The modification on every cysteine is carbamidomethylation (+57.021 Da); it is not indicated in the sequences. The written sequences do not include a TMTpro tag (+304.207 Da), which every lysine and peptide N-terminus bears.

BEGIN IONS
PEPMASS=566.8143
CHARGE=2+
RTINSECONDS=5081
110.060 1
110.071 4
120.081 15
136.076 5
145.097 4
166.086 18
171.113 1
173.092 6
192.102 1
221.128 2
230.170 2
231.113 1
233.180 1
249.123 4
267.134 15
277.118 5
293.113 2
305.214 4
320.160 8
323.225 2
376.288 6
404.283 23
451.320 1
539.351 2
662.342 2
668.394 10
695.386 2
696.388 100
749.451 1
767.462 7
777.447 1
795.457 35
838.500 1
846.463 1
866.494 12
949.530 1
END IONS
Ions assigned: b3 at 696.39, b4 at 795.46, b1 at 404.28, y1 at 166.09, imm(F) at 120.08, y2 at 267.13, b5 at 866.49, a3 at 668.39, y3-H2O at 320.16, a4 at 767.46, a1 at 376.29, int. AT at 173.09, imm(Y) at 136.08, y2-H2O at 249.12, int. AT-CO at 145.10, intact tag at 305.21, int. YE at 293.11, a2 at 539.35, a5 at 838.50, b6-H2O at 949.53, int. VA at 171.11, b4-H2O at 777.45
ID: VYEVATF - 0.98
Calculated monoisotopic mass: 1131.6137 Da | Precursor error: +0.3 ppm | Intensity explained: 91% | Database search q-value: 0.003 | Protein match: NADH dehydrogenase [ubiquinone] flavoprotein 2, mitochondrial (Ndufv2, P19234) | Organism: Rattus norvegicus | Observed mass: 1131.614 Da | Specificity: one end was not made by the enzyme

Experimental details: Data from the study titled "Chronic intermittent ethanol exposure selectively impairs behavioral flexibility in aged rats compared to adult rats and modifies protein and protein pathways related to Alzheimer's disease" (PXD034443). Taxonomy: Rattus norvegicus. Sample conditions: material: hippocampus; time: aged (70 weeks old at start); tmt mix: ethanol gavage and water gavage rats; fraction: 23. Digestion: trypsin. Mass spectrometer used: Q Exactive HF.